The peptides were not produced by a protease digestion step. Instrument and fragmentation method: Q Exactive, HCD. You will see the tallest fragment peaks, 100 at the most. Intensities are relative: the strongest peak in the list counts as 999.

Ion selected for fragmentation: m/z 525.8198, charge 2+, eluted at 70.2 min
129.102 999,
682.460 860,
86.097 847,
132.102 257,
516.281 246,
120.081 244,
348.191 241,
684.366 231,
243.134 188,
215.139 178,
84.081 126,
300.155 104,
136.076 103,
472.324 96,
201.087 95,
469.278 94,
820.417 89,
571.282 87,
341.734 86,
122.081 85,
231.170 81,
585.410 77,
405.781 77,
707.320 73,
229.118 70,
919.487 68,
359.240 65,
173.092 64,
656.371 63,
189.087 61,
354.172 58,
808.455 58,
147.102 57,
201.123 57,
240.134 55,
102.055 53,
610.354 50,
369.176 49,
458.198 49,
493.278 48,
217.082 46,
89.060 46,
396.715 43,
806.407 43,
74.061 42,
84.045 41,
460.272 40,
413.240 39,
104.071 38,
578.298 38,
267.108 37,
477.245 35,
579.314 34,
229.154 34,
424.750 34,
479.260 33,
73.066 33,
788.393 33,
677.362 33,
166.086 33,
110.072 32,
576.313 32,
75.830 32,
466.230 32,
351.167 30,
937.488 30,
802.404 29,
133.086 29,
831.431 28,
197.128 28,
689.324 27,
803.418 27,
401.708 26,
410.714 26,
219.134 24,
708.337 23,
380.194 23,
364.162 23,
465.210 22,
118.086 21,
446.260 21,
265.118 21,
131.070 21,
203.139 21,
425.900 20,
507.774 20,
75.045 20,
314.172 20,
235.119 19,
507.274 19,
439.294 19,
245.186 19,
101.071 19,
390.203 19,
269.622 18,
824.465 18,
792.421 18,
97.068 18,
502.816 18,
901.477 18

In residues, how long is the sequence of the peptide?
Number of residues: 9.

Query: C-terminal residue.
L/I, leucine or isoleucine.

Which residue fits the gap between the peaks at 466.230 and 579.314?
Gap of 113.084 observed, consistent with residue mass 113.084 for leucine or isoleucine (L/I).

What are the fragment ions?
y1 +L at 132.102 | y2 +A at 203.139 | y3 +R at 359.240 | y4 +L at 472.324 | y5 +L at 585.410 | y6 +P at 682.460 | y6²⁺ at 341.734 | y7²⁺ +K at 405.781 | b3 +[Gln->pyro-Glu]-QEK at 369.176 | b4 +P at 466.230 | b5 +L at 579.314 | b7²⁺ +LR at 424.750 | b8²⁺ +A at 460.272 | b3-H2O at 351.167 | a1 at 84.045 | imm. K-NH3 at 84.081 | imm. L/I at 86.097 | imm. Q at 101.071 | imm. E at 102.055

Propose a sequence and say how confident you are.
[Gln->pyro-Glu]-QEKPLLRAL, probability 0.99

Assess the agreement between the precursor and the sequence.
The deviation from the calculated m/z of 525.8189 is +1.6 ppm.

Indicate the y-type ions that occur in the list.
y1, y2, y3, y4, y5, y6 and y7.

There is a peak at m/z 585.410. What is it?
Peak m/z 585.410 -> y5: the last 5 residues (LLRAL), charge 1+.

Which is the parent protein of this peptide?
Acyl-CoA 6-desaturase (FADS2, O95864), residues 415 to 423.